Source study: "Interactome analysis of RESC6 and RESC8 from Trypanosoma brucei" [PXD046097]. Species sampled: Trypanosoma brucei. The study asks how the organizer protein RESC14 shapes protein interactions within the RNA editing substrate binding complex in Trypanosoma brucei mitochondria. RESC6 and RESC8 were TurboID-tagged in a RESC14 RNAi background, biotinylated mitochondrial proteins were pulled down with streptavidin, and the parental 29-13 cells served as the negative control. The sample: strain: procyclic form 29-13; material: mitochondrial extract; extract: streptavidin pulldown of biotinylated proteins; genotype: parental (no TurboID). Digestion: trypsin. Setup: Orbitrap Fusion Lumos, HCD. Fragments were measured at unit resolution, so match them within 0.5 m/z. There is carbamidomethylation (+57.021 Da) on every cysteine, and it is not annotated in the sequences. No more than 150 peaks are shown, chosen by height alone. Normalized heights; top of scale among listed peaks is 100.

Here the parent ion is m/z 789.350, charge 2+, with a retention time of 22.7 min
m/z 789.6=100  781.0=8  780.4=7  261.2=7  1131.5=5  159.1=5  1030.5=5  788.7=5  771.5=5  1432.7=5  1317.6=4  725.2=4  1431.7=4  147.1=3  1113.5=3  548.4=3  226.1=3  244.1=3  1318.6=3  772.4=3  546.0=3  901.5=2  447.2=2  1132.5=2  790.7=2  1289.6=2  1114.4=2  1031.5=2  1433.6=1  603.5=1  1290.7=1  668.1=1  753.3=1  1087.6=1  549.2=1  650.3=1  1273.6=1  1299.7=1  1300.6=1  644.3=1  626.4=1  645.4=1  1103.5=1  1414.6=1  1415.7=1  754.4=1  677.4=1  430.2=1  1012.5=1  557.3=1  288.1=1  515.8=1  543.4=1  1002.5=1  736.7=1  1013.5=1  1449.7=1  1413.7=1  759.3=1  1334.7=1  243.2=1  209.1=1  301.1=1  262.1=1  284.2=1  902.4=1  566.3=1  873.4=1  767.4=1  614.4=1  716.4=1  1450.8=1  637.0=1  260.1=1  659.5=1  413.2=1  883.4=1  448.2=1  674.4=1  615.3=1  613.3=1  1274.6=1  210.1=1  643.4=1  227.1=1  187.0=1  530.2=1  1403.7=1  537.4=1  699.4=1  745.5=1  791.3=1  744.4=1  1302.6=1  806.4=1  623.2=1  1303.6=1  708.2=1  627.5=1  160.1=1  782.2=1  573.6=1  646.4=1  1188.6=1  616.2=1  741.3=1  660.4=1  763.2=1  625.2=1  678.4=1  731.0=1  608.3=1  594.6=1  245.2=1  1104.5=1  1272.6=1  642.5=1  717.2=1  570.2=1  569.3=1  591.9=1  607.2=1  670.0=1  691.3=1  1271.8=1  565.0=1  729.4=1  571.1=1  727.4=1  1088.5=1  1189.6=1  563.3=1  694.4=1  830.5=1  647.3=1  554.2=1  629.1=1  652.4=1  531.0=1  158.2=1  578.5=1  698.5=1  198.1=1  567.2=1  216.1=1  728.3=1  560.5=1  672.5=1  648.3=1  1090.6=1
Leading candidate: ENEDRQEETWNK
Posterior probability: 0.99
Mods: none; Explained intensity: 35%; Bond coverage: 11 of 11; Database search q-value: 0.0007; Taxon: Trypanosoma brucei
Ion assignments:
mz,ion
780.4,prec-H2O++
261.2,y2
1131.5,b9
159.1,imm(W)
1030.5,b8
1317.6,b10
725.2,y11++
1431.7,b11
147.1,y1
1113.5,b9-H2O
548.4,y4
226.1,b2-H2O
244.1,b2
1318.6,b10 isotope
546.0,y8++
901.5,b7
447.2,y3
1132.5,b9 isotope
1289.6,a10
1114.4,b9-H2O isotope
1031.5,b8 isotope
603.5,y9++
668.1,y10++
549.2,y4 isotope
1299.7,b10-H2O
644.3,b5
626.4,b5-H2O
1103.5,a9
1414.6,b11-NH3
1415.7,b11-NH3 isotope
677.4,y5
430.2,y3-NH3
1012.5,b8-H2O
515.8,b8++
1002.5,a8
1334.7,y10
243.2,y2-H2O
902.4,b7 isotope
566.3,b9++
873.4,a7
883.4,b7-H2O
448.2,y3 isotope
1403.7,a11
744.4,a6
806.4,y6
627.5,b5-H2O isotope
1188.6,y9-NH3
678.4,y5 isotope
1189.6,y9-NH3 isotope
216.1,a2
1090.6,y8